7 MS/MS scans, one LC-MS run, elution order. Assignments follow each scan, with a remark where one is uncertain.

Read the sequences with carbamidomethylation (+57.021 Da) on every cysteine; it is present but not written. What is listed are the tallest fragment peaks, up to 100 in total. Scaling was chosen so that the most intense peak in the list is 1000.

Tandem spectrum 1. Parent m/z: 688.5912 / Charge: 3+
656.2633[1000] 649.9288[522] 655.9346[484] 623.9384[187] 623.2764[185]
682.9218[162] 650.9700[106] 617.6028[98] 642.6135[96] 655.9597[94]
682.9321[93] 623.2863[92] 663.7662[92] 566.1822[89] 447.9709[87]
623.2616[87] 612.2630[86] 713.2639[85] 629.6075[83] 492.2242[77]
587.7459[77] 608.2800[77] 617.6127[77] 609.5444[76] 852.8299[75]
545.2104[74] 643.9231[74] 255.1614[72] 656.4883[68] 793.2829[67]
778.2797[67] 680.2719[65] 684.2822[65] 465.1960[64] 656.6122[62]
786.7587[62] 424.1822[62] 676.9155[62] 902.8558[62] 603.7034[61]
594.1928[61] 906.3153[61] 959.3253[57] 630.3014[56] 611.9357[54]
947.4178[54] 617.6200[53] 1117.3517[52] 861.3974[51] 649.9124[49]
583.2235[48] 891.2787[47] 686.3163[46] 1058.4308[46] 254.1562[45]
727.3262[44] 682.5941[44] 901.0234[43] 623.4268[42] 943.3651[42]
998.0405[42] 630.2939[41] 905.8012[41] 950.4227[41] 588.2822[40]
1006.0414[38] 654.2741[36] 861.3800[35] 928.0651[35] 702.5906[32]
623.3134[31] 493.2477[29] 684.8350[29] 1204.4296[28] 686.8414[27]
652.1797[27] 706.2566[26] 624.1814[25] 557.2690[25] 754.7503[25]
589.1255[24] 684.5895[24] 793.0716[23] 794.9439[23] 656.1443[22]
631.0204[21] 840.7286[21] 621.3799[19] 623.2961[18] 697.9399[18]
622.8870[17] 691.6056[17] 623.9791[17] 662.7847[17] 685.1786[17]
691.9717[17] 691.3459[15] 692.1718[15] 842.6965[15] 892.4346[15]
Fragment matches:
- b2, 254.1562
- y9-H2O^2+, 465.1960
- y4, 492.2242
- b5, 557.2690
- b10-NH3^2+, 594.1928
- y5-NH3, 612.2630
- p-H3PO4^3+, 655.9346
- p-H3PO4^3+ M+1, 656.2633
- p-H2O^3+, 682.5941
- p-NH3^3+, 682.9218
- p-H2O^3+ M+1, 682.9321
- y6, 686.3163
- b6-H2O, 706.2566
- b14^2+, 786.7587
- b7-H3PO4, 793.2829
- b16-H3PO4^2+, 852.8299
- b7, 891.2787
- y16^2+, 905.8012
- y9, 947.4178
- b17^2+, 959.3253
- y10-H2O, 1058.4308
- b9, 1117.3517
Peptide: RPESSS(+79.97)S(+79.97)PESSSGHTEDK
How sure: possible
Could also be: RPES(+79.97)SSS(+79.97)PESSSGHTEDK (unlikely); RPES(+79.97)SS(+79.97)SPESSSGHTEDK (unlikely); RPESS(+79.97)SS(+79.97)PESSSGHTEDK (unlikely)
Positional isomers that this scan does not fully resolve.
Measured neutral mass: 2062.752 Da

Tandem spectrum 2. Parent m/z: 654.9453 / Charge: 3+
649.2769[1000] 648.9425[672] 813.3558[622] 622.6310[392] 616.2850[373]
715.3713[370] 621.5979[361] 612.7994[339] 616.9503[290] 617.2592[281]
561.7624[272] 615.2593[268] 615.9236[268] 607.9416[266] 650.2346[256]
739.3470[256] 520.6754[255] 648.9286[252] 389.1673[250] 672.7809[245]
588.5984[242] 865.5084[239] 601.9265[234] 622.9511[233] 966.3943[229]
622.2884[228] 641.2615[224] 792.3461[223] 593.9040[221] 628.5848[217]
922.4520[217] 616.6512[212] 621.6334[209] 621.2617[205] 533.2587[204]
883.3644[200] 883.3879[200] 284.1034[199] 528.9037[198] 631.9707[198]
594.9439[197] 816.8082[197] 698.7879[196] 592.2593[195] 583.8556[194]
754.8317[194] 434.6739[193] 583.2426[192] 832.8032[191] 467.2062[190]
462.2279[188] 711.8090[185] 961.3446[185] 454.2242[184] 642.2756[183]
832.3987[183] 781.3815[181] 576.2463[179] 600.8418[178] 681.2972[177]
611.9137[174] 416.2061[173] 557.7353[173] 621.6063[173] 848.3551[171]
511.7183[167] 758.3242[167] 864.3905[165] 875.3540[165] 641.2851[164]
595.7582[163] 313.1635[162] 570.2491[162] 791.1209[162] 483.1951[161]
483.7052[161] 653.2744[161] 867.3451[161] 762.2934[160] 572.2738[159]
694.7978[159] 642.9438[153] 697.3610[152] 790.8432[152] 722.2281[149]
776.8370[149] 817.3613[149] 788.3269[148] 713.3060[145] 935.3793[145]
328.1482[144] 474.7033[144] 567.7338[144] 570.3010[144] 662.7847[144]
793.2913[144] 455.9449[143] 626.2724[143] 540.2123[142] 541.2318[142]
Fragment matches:
- b9^2+, 483.1951
- b10^2+, 511.7183
- y4, 540.2123
- b13-H3PO4^2+, 612.7994
- b12-H2O^2+, 617.2592
- p-H3PO4^3+, 622.2884
- b12^2+, 626.2724
- y5, 641.2615
- p-H2O^3+, 648.9425
- p-NH3^3+, 649.2769
- b13-NH3^2+, 653.2744
- y7-H3PO4, 715.3713
- y14-H2O^2+, 754.8317
- y7, 813.3558
Peptide: T(+79.97)PASKSPSEGQTATTS(+79.97)PR
How sure: unlikely
Could also be: TPASKS(+79.97)PSEGQTATTS(+79.97)PR (unlikely); TPASKSPS(+79.97)EGQTATTS(+79.97)PR (unlikely); TPASKS(+79.97)PSEGQTAT(+79.97)TSPR (unlikely)
Positional isomers that this scan does not fully resolve.
Measured neutral mass: 1961.814 Da

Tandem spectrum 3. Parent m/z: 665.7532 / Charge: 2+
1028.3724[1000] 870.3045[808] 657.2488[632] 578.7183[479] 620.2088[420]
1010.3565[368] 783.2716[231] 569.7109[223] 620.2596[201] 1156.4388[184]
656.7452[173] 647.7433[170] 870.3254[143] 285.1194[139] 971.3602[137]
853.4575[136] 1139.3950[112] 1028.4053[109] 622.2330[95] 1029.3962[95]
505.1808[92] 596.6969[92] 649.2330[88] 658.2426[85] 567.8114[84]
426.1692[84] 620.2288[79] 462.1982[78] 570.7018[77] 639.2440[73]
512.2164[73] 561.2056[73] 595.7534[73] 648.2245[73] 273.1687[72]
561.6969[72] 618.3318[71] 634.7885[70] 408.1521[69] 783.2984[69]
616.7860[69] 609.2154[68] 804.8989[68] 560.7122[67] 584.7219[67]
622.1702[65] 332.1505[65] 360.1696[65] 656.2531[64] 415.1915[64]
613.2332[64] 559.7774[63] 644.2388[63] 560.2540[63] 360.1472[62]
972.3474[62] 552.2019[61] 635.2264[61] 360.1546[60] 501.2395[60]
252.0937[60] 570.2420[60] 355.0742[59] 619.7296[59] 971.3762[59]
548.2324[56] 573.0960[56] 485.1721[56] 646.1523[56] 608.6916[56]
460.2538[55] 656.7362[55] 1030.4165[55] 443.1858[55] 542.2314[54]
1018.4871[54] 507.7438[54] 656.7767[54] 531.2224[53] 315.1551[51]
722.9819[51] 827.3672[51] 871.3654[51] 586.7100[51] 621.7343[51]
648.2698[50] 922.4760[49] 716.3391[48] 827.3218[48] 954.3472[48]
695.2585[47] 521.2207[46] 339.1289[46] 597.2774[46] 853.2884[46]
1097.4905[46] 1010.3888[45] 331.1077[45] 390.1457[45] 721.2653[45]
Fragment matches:
- b3-H2O, 285.1194
- b4, 360.1546
- b5-H2O, 443.1858
- y3, 505.1808
- b6, 548.2324
- y9-H2O^2+, 569.7109
- y9^2+, 578.7183
- y10-H2O^2+, 613.2332
- y4, 620.2088
- y10^2+, 622.2330
- p-H2O^2+, 656.7452
- y5, 783.2716
- y6, 870.3045
- y7, 971.3602
- y8-H2O, 1010.3565
- y8, 1028.3724
- y9-NH3, 1139.3950
- y9, 1156.4388
Peptide: SSQGTSYDSY(+79.97)R
How sure: confident
Elemental formula: C51H76N15O25P | Protein's organism: Homo sapiens | Measured neutral mass: 1329.492 Da | Order taken from the database: S9-R11

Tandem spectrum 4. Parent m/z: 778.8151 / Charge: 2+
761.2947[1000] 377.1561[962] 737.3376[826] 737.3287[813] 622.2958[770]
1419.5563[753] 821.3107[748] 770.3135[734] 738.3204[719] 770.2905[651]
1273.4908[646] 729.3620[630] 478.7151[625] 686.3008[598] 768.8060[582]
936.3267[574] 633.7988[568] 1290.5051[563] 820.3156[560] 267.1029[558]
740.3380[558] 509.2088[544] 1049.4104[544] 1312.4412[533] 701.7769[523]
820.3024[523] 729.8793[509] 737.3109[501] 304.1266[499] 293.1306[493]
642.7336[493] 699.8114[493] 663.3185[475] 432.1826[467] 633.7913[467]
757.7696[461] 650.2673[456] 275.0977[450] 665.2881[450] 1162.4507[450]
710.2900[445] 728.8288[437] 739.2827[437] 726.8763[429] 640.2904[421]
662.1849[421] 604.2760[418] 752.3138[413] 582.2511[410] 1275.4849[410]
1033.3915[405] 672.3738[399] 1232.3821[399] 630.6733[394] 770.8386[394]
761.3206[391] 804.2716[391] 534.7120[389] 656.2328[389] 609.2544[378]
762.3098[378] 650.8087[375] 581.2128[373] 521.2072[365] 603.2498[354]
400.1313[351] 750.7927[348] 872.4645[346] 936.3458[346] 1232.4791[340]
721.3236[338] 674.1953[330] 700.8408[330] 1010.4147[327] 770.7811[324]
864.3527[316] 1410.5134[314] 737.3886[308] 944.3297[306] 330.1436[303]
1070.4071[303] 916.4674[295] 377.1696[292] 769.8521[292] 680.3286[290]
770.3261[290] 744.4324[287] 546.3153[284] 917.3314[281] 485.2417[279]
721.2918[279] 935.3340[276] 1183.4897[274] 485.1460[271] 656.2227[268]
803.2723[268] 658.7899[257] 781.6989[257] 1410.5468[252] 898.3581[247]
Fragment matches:
- b3-H2O, 377.1561
- b4, 509.2088
- b10^2+, 534.7120
- y5, 603.2498
- b5-H2O, 604.2760
- b5, 622.2958
- b11^2+, 656.2227
- y12-NH3^2+, 701.7769
- y12^2+, 710.2900
- b6, 737.3287
- p-NH3^2+, 770.2905
- y7-NH3, 803.2723
- y7, 820.3024
- y8-H2O, 917.3314
- y8, 935.3340
- b8-H2O, 936.3458
- y10, 1162.4507
- y11-NH3, 1273.4908
- y11, 1290.5051
- b12, 1410.5134
- y12, 1419.5563
Peptide: HEQNIDCGGGY(+79.97)VK
How sure: confident
Elemental formula: C61H94N19O25PS | Protein's organism: Homo sapiens | Measured neutral mass: 1555.616 Da | Order taken from the database: C7-G8

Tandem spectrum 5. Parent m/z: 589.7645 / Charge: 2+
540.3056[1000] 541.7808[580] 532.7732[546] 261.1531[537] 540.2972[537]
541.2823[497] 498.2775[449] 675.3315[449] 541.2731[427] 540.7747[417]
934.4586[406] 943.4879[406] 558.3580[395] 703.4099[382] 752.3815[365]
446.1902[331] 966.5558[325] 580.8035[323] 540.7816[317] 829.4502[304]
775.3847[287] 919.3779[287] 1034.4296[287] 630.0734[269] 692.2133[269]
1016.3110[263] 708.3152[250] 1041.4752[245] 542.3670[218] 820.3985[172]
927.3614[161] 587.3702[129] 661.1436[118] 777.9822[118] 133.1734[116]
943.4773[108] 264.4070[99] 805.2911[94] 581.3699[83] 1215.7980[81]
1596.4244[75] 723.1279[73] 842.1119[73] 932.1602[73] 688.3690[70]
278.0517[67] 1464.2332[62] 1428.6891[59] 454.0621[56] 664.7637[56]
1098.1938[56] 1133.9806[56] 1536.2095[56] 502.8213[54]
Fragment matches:
- p-H3PO4^2+, 540.7747
- p-H3PO4^2+ M+1, 541.2731
- b6, 692.2133
- y6, 703.4099
- b7, 805.2911
- b8-H3PO4, 820.3985
- y8-H3PO4, 829.4502
- b9-H3PO4, 934.4586
- y9-H3PO4, 943.4879
- y9, 1041.4752
Peptide: HNGS(+79.97)SEILNK
How sure: probable
Could also be: HNGSS(+79.97)EILNK (unlikely)
Positional isomers that this scan does not fully resolve.
Elemental formula: C45H76N15O20P | Protein's organism: Homo sapiens | Measured neutral mass: 1177.514 Da | Order taken from the database: N2-S4, S5-E6, L8-K10

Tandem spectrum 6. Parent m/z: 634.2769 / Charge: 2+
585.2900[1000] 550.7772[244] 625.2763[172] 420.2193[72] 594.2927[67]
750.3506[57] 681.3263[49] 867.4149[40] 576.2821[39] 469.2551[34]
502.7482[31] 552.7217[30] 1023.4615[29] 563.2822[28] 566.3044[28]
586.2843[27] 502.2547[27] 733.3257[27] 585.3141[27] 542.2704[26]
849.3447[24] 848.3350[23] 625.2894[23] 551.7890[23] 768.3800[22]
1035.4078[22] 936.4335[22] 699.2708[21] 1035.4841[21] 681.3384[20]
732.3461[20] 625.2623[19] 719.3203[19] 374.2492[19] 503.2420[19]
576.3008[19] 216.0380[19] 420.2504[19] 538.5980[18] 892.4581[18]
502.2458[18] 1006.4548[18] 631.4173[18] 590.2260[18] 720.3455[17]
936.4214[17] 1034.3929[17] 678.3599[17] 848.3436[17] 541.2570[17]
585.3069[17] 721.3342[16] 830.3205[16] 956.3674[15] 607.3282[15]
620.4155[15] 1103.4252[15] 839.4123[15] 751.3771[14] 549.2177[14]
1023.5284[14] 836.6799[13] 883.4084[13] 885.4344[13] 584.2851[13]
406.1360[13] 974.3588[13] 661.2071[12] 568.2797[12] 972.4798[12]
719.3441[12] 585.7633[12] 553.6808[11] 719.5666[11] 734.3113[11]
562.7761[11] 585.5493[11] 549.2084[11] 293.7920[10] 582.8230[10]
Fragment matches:
- y3, 420.2193
- internal QRPS, 469.2551
- y8^2+, 502.2547
- y9-NH3^2+, 542.2704
- b4, 549.2177
- y9^2+, 550.7772
- b9-NH3^2+, 552.7217
- internal PQRPS, 566.3044
- p-H3PO4^2+, 585.2900
- p-H2O^2+, 625.2763
- internal PQRPSD, 681.3263
- y6, 719.3441
- b7-H3PO4, 750.3506
- b7-H2O, 830.3205
- b7, 848.3350
- b7 M+1, 849.3447
- b8-H3PO4, 936.4335
- b9-H3PO4, 1023.4615
- b8, 1034.3929
- b9-H2O, 1103.4252
Peptide: S(+79.97)PQRPSDWSK
How sure: confident
Elemental formula: C51H79N16O20P | Protein's organism: Homo sapiens | Measured neutral mass: 1266.539 Da | Order taken from the database: Q3-R4, P5-D7, S9-K10

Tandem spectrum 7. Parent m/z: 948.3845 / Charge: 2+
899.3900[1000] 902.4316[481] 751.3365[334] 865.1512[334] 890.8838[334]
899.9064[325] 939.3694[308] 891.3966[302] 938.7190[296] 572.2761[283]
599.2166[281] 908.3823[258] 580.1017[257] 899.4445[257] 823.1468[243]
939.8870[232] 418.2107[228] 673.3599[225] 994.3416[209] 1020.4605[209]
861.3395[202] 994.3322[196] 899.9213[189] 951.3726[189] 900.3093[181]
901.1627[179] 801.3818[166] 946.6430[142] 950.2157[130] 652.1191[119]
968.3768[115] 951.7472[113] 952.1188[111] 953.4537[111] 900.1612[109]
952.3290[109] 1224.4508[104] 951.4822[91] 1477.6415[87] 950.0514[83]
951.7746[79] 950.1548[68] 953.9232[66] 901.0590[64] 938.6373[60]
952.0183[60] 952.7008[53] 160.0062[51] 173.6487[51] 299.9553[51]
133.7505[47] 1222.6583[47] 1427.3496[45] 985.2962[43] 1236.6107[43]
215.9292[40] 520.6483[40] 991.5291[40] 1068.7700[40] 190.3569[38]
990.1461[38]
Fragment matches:
- y4, 418.2107
- y6, 572.2761
- b5, 599.2166
- y8, 801.3818
- b16^2+, 861.3395
- p-H3PO4^2+, 899.3900
- y9, 902.4316
- p-H2O^2+, 939.3694
- b8, 994.3322
Peptide: SSS(+79.97)TRS(+79.97)IDTQTPGGADR
How sure: unlikely
Could also be: S(+79.97)SSTRS(+79.97)IDTQTPGGADR (unlikely); SS(+79.97)STRS(+79.97)IDTQTPGGADR (unlikely); SSST(+79.97)RS(+79.97)IDTQTPGGADR (unlikely)
Positional isomers that this scan does not fully resolve.
Measured neutral mass: 1894.754 Da

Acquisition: The sample is from Homo sapiens. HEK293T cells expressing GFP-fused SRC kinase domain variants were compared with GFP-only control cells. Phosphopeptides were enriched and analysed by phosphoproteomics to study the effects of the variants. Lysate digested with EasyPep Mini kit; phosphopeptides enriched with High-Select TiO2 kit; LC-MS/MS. Sample details: strain: HEK293T; material: cell lysate; extract: TiO2 phosphopeptide enrichment. For digestion, trypsin was used.